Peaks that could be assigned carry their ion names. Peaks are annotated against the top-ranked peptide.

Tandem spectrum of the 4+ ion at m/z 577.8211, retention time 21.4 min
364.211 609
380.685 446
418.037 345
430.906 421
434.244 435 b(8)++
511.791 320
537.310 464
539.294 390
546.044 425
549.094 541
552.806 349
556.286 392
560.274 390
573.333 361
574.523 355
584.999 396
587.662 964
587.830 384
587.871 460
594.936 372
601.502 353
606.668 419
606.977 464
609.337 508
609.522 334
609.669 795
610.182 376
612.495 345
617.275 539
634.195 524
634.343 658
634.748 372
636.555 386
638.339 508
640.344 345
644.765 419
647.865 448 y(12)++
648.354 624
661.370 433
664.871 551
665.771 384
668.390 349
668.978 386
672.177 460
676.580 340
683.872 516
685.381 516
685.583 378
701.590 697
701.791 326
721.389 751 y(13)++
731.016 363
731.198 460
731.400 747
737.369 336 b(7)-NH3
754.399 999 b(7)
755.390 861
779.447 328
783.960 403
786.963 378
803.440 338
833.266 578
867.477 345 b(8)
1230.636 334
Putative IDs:
1. AQQRNGVIFQEGGEKHLKLVG (0.60)
2. something else (0.40)
Precursor neutral mass: 2307.255 Da

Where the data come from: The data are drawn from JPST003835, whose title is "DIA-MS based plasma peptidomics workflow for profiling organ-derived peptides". The biological material was derived from Mus musculus. Sample conditions: material: liver; extract: endogenous peptide extract. Undigested sample; no protease applied. MS/MS acquired on timsTOF HT.